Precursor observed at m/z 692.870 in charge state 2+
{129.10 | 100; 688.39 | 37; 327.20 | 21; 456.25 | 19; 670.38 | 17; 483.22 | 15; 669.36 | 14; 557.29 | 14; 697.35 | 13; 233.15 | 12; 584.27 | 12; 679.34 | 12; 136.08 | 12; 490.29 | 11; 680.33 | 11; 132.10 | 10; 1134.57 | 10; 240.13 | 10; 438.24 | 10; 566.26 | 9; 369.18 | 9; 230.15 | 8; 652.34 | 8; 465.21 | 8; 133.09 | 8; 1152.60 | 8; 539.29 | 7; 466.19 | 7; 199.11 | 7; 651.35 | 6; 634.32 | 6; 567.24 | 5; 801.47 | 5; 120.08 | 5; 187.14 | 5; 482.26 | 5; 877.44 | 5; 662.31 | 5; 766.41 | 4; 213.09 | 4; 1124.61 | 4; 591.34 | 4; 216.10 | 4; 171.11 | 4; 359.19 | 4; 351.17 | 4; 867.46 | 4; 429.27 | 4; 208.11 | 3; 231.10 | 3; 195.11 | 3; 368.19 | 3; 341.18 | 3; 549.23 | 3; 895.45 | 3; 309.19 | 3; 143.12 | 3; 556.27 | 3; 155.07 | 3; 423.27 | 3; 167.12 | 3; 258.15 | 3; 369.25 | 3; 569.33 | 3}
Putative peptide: [-17.0265]-QEKNTLPTKETI, probability 0.99
Modifications: cyclisation to pyroglutamate on the N-terminus
Formula: C60H101N15O22
Monoisotopic mass: 1383.7246 Da
Explained intensity: 62%
Protein's organism: Homo sapiens
Neutral mass: 1383.725 Da
Residues the ladder does not order: Q1-K3, K9-E10
Explained peaks:
{129.10 | 100 (?); 688.39 | 37 (y6); 327.20 | 21 (internal PTK); 456.25 | 19 (internal PTKE); 670.38 | 17 (y6-H2O); 483.22 | 15 (b4); 669.36 | 14 (a6); 557.29 | 14 (internal PTKET); 697.35 | 13 (b6); 233.15 | 12 (y2); 584.27 | 12 (b5); 679.34 | 12 (b6-H2O); 136.08 | 12 (?); 490.29 | 11 (y4); 680.33 | 11 (b6-NH3); 132.10 | 10 (y1); 1134.57 | 10 (b10-H2O); 240.13 | 10 (internal EK-H2O); 438.24 | 10 (?); 566.26 | 9 (b5-H2O); 369.18 | 9 (b3); 230.15 | 8 (internal TK); 652.34 | 8 (?); 465.21 | 8 (b4-H2O); 133.09 | 8 (?); 1152.60 | 8 (b10); 539.29 | 7 (?); 466.19 | 7 (b4-NH3); 199.11 | 7 (internal PT); 651.35 | 6 (?); 634.32 | 6 (?); 567.24 | 5 (b5-NH3); 801.47 | 5 (y7); 120.08 | 5 (?); 187.14 | 5 (?); 482.26 | 5 (?); 877.44 | 5 (b8-H2O); 662.31 | 5 (?); 766.41 | 4 (?); 213.09 | 4 (a2); 1124.61 | 4 (a10); 591.34 | 4 (y5); 216.10 | 4 (internal NT); 171.11 | 4 (internal PT-CO); 359.19 | 4 (internal TKE); 351.17 | 4 (b3-H2O); 867.46 | 4 (a8); 429.27 | 4 (?); 208.11 | 3 (?); 231.10 | 3 (internal ET); 195.11 | 3 (?); 368.19 | 3 (?); 341.18 | 3 (a3); 549.23 | 3 (?); 895.45 | 3 (b8); 309.19 | 3 (internal PTK-H2O); 143.12 | 3 (?); 556.27 | 3 (a5); 155.07 | 3 (?); 423.27 | 3 (?); 167.12 | 3 (?); 258.15 | 3 (internal EK); 369.25 | 3 (?); 569.33 | 3 (?)}

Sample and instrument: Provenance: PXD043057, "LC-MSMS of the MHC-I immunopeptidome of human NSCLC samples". The sample analysed here came from Homo sapiens. Sample details: material: lung tumor tissue; clinical group: non-small cell lung carcinoma; extract: MHC class I immunoprecipitation (W6/32), eluted peptides. These are peptides measured without any protease digest. What were the spectra measured on? orbitrap.